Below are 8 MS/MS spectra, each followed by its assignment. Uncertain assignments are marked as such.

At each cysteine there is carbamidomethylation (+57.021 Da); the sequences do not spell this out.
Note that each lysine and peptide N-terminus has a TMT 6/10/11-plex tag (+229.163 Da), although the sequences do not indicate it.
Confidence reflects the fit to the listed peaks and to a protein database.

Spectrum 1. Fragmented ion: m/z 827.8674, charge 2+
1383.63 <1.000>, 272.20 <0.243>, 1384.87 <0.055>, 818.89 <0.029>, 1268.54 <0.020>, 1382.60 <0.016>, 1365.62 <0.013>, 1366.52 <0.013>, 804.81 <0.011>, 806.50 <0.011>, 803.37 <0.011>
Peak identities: y2 +PR (272.20), b10 (1268.54), b11 +D (1383.63), b6-H2O (803.37), b11-H2O (1365.62), parent-H2O^2 (818.89)
Peptide: SGFGNECASEDPR - 60%

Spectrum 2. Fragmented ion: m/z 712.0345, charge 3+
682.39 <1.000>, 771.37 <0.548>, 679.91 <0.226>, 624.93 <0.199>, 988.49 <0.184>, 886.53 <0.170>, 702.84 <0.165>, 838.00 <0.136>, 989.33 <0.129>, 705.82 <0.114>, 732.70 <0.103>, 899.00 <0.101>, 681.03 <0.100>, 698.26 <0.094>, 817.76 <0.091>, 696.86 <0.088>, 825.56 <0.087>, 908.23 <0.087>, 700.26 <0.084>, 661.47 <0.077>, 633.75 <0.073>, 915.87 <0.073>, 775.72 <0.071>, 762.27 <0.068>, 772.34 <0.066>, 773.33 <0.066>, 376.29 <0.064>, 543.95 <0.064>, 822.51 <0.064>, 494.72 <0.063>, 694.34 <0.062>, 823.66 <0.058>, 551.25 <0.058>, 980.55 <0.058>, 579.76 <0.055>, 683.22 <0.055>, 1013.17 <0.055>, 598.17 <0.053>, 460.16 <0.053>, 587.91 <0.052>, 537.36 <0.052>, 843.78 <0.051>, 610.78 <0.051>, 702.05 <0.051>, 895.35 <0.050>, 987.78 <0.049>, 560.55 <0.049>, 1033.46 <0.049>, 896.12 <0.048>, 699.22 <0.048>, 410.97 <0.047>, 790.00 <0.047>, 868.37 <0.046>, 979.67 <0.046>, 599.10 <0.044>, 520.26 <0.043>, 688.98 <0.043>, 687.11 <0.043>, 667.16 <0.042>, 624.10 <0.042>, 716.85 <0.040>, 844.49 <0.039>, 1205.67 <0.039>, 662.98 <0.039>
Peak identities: y6 (771.37), y7 +N(+0.98) (886.53), y8 +F (1033.46), y12^2 (838.00), b2 +DD (460.16), b3 +K (817.76), b5 +GN (988.49), b7^2 +LF (624.93), b8^2 +N(+0.98) (682.39), b10^2 +SQ (790.00), b11^2 +A (825.56), b12^2 +F (899.00), b13^2 +Y (980.55), y6+i (772.34), b5+i (989.33)
Peptide: DDKGNLFN(+0.98)SQAFYR - 99%

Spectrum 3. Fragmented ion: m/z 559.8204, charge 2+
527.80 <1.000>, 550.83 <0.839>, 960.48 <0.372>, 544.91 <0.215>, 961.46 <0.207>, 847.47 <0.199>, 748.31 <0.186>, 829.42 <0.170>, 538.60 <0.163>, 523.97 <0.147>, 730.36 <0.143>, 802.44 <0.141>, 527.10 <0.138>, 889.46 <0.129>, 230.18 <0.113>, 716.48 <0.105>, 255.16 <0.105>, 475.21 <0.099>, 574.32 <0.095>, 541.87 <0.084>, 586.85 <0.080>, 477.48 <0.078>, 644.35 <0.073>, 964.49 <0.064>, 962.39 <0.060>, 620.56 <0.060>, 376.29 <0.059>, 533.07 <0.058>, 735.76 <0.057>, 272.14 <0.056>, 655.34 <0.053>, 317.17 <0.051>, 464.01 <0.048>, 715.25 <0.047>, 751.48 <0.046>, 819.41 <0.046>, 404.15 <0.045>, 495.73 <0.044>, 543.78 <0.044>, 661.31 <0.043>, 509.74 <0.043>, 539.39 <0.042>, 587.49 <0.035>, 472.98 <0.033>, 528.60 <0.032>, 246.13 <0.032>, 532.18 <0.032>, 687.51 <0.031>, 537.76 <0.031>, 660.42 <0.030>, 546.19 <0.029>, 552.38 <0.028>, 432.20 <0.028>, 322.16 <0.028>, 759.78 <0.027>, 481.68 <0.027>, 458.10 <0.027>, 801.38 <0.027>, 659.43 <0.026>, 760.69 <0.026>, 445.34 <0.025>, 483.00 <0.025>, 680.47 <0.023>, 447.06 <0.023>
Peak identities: y2 +PR (272.14), y6 (644.35), y8 +SA (802.44), b1 +S (317.17), b2 +S (404.15), b3 +A (475.21), b4 +V (574.32), b5 +S (661.31), b6 +S (748.31), b7 +V (847.47), y2-NH3 (255.16), b6-H2O (730.36), b7-H2O (829.42), a2 (376.29), a7 (819.41), parent-H2O^2 (550.83)
Peptide: SSAVSSVPR - 99%

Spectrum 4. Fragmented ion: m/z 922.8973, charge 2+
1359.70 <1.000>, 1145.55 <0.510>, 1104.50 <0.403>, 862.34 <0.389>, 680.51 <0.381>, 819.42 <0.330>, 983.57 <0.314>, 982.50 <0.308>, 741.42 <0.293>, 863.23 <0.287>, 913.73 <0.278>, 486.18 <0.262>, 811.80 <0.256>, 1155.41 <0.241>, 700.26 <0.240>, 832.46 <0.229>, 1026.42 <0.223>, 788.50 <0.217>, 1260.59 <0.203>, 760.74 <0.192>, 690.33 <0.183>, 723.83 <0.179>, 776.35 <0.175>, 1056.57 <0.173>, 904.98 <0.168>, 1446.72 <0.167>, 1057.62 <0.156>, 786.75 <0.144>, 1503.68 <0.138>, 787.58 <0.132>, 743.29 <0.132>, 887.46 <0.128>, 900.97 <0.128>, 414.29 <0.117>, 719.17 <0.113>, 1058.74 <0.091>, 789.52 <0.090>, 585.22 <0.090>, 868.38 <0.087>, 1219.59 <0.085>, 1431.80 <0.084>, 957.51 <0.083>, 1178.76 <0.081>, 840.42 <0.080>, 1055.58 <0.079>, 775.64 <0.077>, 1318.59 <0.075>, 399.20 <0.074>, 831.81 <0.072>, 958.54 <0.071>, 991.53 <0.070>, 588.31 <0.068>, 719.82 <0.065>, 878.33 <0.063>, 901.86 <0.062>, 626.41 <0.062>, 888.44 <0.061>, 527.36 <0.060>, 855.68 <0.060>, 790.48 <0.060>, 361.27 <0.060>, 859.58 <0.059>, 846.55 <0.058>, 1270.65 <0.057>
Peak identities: y3 +GCY (399.20), y4 +S (486.18), y5 +V (585.22), y6 +D (700.26), y8 +YY (1026.42), y9 +E (1155.41), b4 (690.33), b5 +E (819.42), b6 +Y (982.50), b7 +Y (1145.55), b8 +D (1260.59), b9 +V (1359.70), b10 +S (1446.72), b11 +G (1503.68), parent-H2O^2 (913.73)
Peptide: SEMIEYYDVSGCY - 99%

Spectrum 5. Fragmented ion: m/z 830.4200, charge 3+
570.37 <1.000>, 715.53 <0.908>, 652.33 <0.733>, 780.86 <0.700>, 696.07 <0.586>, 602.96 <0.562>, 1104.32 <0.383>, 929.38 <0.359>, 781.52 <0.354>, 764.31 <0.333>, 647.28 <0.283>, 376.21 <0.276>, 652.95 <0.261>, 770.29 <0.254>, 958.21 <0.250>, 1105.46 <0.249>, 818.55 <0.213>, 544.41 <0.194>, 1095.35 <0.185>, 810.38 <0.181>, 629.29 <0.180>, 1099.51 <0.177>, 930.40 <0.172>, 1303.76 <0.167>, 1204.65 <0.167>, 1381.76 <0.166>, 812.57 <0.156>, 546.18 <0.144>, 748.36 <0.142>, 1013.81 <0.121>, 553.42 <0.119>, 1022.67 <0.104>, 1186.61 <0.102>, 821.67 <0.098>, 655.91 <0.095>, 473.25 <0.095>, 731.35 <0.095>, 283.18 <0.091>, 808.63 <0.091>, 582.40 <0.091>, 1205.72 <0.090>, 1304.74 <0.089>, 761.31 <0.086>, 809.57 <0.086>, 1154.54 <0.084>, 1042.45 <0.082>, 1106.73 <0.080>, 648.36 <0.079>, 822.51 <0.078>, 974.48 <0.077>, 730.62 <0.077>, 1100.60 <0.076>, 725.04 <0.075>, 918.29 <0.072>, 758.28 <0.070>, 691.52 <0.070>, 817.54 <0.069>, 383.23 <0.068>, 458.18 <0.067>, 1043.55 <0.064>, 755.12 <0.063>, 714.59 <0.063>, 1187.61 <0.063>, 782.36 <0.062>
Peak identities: y2 +TY (283.18), y6 (731.35), y8 +TP (929.38), y9 +L (1042.45), y10 +G (1099.51), b2 +EV (458.18), b5 +TSD (761.31), b9^2 (553.42), b10 +V (1204.65), b10^2 (602.96), b11 +V (1303.76), b11^2 (652.33), b12^2 +S (696.07), b14^2 +GL (780.86), b18^2 (958.21), b19^2 +E (1022.67), b20^2 +Y (1104.32), b21^2 +T (1154.54), y7-H2O (810.38), b8-H2O (974.48), b13-H2O^2 (715.53), y11 or b10-H2O (1186.61), y8+i (930.40), y9+i (1043.55), y10+i (1100.60), b10+i (1205.72), b11+i (1304.74)
Peptide: EVTSDSGSIVVSGLTPGVEYTY - 90%

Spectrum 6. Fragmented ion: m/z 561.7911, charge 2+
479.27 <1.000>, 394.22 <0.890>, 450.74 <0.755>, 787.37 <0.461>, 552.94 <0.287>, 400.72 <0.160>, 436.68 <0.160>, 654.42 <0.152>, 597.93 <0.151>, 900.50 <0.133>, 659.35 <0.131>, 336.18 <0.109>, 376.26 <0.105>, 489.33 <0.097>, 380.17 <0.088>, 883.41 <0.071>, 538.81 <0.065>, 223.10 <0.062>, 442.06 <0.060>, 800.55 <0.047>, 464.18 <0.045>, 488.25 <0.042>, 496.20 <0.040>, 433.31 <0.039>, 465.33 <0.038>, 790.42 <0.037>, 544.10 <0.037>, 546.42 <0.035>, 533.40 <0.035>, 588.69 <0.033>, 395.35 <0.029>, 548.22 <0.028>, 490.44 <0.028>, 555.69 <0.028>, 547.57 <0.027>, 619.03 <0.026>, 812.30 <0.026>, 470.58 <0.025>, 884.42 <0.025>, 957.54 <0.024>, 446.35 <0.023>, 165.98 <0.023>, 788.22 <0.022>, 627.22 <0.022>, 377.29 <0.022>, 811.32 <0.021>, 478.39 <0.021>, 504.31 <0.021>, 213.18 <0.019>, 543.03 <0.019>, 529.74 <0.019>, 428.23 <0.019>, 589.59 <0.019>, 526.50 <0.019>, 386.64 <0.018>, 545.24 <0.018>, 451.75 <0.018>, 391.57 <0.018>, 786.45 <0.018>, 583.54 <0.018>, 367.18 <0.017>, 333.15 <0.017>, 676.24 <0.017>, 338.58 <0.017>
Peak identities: y1 +F (165.98), y2 +G (223.10), y3 +L (336.18), y4 +Q (464.18), y5 +Y (627.22), b1 +H (367.18), b2 +E (496.20), b3 +Y (659.35), b4 +Q (787.37), b4^2 (394.22), b5 +L (900.50), b5^2 (450.74), b6 +G (957.54), b6^2 (479.27), b2-H2O (478.39), b5-NH3 (883.41), parent-H2O^2 (552.94), b4+i (788.22), b5-NH3+i (884.42)
Peptide: HEYQLGF - 99%

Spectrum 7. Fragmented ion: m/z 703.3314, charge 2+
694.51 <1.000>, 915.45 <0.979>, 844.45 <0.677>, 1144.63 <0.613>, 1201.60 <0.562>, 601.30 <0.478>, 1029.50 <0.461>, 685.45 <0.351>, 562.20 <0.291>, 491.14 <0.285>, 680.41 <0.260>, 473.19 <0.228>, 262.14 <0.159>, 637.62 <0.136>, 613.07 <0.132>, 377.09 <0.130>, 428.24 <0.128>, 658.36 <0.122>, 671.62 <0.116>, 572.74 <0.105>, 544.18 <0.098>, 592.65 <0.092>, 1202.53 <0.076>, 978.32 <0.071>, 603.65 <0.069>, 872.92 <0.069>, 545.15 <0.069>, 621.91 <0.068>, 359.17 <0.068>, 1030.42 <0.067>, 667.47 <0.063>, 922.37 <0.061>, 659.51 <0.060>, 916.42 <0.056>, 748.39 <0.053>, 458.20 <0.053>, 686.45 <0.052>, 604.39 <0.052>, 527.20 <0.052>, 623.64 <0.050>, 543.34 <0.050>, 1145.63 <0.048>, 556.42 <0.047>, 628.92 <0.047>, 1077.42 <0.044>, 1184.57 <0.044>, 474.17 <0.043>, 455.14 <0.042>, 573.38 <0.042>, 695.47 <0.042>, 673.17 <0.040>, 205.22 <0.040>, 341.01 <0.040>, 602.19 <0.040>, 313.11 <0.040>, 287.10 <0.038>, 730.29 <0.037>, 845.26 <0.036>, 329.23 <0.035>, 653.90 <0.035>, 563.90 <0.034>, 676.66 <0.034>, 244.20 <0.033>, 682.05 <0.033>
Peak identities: y1 +W (205.22), y2 +G (262.14), y3 +D (377.09), y4 +N (491.14), y5 +A (562.20), y6 +W (748.39), y8 +DD (978.32), y9 +V (1077.42), b1 +V (329.23), b2 +V (428.24), b3 +D (543.34), b4 +D (658.36), b5 +W (844.45), b6 +A (915.45), b7 +N (1029.50), b8 +D (1144.63), b9 +G (1201.60), y3-H2O (359.17), y4-H2O (473.19), y5-H2O (544.18), y6-H2O (730.29), b9-NH3 (1184.57), parent-H2O^2 (694.51), b4+i (659.51), b6+i (916.42), b7+i (1030.42), b8+i (1145.63), b9+i (1202.53)
Peptide: VVDDWANDGW - 99%

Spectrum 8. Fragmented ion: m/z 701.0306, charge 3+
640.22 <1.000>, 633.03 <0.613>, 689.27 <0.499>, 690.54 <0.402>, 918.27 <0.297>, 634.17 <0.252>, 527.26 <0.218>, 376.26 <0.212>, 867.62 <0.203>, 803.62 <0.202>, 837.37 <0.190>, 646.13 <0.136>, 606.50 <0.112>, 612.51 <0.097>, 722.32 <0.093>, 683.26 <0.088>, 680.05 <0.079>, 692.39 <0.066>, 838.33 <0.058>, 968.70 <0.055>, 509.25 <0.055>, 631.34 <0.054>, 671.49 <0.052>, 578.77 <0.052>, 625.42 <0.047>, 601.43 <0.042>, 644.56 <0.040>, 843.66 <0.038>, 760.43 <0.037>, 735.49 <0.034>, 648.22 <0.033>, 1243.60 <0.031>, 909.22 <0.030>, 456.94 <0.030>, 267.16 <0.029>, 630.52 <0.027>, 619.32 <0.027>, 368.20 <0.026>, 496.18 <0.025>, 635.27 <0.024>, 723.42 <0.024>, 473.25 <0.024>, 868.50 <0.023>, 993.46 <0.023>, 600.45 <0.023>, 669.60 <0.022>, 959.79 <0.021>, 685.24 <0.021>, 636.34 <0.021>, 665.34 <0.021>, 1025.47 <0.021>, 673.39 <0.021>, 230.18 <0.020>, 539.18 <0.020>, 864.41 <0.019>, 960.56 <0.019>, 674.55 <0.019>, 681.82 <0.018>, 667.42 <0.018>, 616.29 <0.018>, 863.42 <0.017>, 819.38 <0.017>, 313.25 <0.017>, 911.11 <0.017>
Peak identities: y2 +TF (267.16), y3 +T (368.20), y4 +Q (496.18), y5 +E (625.42), y6 +P (722.32), y7 +D (837.37), y9^2 +FK (671.49), y10^2 +Q (735.49), y12^2 +SE (843.66), b5 (760.43), b7^2 +FK (633.03), b8^2 +D (690.54), b10^2 +PE (803.62), b11^2 +Q (867.62), b12^2 +T (918.27), b13^2 +T (968.70), y6+i (723.42), y7+i (838.33)
Peptide: SVSEQFKDPEQTTF - 99%

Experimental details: Sample organism: Rattus norvegicus. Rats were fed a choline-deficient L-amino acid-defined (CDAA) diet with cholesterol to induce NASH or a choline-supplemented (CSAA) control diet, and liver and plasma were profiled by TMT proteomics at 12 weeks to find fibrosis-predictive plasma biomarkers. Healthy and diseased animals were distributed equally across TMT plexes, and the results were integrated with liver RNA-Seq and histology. Recorded for this sample: strain: Han Wistar (RjHan:WI); time: 12 weeks on diet; diet: CDAA and CSAA animals mixed in one TMT plex. Digestion enzyme: trypsin. Instrument: Orbitrap Fusion Lumos, CID. Low-resolution MS/MS; allow 0.5 m/z on fragment masses.